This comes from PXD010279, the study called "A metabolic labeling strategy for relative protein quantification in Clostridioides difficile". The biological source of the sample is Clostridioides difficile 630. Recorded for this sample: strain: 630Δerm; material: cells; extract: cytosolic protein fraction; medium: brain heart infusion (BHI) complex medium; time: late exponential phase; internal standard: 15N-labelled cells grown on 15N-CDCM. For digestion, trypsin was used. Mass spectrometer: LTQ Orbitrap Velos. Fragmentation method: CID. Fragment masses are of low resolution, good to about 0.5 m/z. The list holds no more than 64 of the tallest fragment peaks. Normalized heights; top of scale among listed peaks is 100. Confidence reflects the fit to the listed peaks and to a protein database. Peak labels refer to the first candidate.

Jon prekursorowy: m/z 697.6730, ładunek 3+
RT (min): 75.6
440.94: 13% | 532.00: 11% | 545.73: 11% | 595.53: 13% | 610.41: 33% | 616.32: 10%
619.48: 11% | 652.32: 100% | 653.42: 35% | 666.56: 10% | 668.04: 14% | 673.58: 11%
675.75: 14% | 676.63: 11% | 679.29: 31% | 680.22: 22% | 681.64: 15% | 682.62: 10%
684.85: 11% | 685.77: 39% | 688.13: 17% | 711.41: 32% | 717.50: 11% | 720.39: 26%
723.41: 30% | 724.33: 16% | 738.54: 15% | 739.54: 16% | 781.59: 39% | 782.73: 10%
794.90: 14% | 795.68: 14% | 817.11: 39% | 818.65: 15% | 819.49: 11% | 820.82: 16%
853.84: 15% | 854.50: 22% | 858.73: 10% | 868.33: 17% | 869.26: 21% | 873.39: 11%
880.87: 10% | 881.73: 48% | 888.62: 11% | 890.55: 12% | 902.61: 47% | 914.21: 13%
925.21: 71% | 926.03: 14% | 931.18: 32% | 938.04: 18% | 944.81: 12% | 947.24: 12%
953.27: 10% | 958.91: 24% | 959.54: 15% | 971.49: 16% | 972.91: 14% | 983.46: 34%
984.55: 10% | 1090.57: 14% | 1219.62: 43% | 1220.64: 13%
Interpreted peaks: 652.32 = y6, 881.73 = y16++, 781.59 = y14++, 817.11 = y15++, 653.42 = y6 isotope, 983.46 = y9, 610.41 = b11-H2O++, 711.41 = b13-H2O++, 931.18 = y17++, 723.41 = y7, 720.39 = b13++, 854.50 = y8, 668.04 = y12++, 595.53 = y5, 619.48 = b11++, 684.85 = b12++, 984.55 = y9 isotope
Call: ETVEANLHTIEMAGSDVFK 99%
PTMs: none
Molecular formula: C90H143N23O32S
Calculated monoisotopic mass: 2089.9990 Da
Mass error: -0.9 ppm
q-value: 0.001
Protein's organism: Clostridioides difficile
Order not shown by the fragments: E1-T2, N6-L7, H8-I10, S15-K19